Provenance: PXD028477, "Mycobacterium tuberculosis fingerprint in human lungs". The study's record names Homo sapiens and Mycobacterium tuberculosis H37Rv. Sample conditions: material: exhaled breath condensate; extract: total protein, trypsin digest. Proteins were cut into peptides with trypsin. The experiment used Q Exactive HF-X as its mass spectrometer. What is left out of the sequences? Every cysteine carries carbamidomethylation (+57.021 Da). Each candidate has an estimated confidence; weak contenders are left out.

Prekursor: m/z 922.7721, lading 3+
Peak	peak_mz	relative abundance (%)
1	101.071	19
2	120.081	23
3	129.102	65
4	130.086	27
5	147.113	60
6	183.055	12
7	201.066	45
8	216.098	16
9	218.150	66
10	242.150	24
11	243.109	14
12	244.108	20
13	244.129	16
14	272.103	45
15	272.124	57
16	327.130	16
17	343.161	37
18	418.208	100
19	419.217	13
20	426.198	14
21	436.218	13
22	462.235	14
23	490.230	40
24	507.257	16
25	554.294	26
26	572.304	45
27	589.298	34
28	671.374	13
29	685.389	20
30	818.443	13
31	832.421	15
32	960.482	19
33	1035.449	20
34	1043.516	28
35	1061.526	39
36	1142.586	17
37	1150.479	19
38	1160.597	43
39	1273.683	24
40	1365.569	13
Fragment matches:
147.113 y1
218.150 y2
436.218 y3
507.257 y4
1035.449 y9
1150.479 y10
1365.569 y12
272.124 b3
343.161 b4
490.230 b5
589.298 b6
832.421 b8
960.482 b9
1061.526 b10
1160.597 b11
1273.683 b12
129.102 y1-18
130.086 y1-17
418.208 y3-18
1043.516 b10-18
1142.586 b11-18
244.129 a3
462.235 a5
216.098 int(NT)
242.150 int(IQ)
243.109 int(QN)
101.071 imm(Q)
120.081 imm(F)
Candidate peptides:
  GDVAFVKDQTVIQNTDGNNNEAW[+31.9898]AK [0.90]
Modifications: dioxidation on W23
Elemental formula: C117H180N34O44
Calculated monoisotopic mass: 2765.2893 Da
Bonds covered: 16 of 24
Measured neutral mass: 2765.294 Da
Order taken from the database: G1-V3, K7-D8, N14-T15, G17-E21